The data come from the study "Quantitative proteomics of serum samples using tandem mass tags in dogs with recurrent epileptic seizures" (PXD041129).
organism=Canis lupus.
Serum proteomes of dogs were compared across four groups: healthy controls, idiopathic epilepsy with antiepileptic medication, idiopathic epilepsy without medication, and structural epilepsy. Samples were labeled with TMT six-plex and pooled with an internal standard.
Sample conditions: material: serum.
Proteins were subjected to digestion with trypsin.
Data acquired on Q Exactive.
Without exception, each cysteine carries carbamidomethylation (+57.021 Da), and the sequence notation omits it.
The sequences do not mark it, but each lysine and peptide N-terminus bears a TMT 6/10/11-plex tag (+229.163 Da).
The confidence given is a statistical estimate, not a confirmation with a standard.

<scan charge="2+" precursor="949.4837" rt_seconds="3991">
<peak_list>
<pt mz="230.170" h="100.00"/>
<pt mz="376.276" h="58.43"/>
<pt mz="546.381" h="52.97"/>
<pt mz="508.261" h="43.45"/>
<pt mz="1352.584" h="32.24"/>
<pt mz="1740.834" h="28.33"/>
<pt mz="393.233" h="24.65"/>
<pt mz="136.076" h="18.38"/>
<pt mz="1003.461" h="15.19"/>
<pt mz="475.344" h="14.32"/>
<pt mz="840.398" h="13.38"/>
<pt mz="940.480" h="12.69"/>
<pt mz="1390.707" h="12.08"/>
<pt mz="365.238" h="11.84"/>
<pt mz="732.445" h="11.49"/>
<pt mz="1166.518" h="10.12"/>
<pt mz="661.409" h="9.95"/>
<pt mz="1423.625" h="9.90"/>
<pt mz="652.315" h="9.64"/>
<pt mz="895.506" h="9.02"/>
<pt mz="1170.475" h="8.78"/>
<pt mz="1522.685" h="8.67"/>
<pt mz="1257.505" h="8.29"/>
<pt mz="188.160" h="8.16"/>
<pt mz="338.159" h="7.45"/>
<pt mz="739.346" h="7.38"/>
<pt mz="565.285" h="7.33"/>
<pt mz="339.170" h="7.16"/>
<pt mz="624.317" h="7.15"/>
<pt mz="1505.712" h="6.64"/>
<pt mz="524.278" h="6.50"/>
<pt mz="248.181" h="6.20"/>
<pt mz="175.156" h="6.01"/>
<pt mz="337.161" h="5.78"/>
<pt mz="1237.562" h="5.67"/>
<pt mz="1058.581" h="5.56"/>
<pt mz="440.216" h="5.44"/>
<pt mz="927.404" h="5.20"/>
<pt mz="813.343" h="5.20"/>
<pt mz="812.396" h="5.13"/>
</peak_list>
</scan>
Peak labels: y1 (376.28), y2 (475.34), y3 (546.38), y4 (661.41), y5 (732.45), y6 (895.51), y7 (1058.58), y11 (1390.71), b1 (393.23), b2 (508.26), b3 (565.29), b4 (652.32), b5 (739.35), b6 (840.40), b7 (1003.46), b8 (1166.52), b9 (1237.56), b10 (1352.58), b11 (1423.63), b12 (1522.69), a1 (365.24), a4 (624.32), a6 (812.40), precursor-H2O²⁺ (940.48), immonium Y (136.08), tag ion (230.17)
Likeliest peptide: YDGSSTYYADAVK (prob. 99%)
Mods: only the fixed ones
Chemical formula: C80[13C]8H130N16[15N]2O28
Monoisotopic mass: 1896.9511 Da
Mass error: +0.9 ppm
Share of listed intensity explained: 82%
Cleavages seen: 12 of 12
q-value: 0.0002
Order not shown by the fragments: none